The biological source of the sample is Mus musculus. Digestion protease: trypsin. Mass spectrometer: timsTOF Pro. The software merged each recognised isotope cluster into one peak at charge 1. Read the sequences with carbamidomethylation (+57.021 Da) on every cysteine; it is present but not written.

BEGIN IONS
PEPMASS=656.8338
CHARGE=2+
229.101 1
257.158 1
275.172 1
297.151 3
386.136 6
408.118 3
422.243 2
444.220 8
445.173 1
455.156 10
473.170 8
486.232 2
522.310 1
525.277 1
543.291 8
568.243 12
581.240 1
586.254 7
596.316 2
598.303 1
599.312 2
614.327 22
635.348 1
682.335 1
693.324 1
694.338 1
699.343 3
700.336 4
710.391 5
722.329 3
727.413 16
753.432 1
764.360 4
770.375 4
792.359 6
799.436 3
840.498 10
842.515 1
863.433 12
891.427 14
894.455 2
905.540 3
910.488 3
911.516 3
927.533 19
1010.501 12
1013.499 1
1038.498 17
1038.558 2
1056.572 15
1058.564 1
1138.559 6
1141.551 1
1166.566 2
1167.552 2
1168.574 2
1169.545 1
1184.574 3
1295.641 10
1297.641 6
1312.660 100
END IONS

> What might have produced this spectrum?
VNNSKANYFQK
Est. probability: 0.98

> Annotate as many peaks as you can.
275.17 y2, 422.24 y3, 525.28 b5-H2O, 543.29 b5, 596.32 b6-H2O, 598.30 y10-H2O++, 614.33 b6, 699.34 y5, 770.38 y6, 863.43 a8, 891.43 b8, 1038.50 b9, 1138.56 a10, 1166.57 b10, 1312.66 p

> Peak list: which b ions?
b5, b6, b8, b9 and b10.

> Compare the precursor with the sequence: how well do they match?
Theoretical m/z 656.8359; mass error -3.1 ppm.

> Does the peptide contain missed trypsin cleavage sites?
1 left uncut: after K5.

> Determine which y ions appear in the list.
y2, y3, y5 and y6.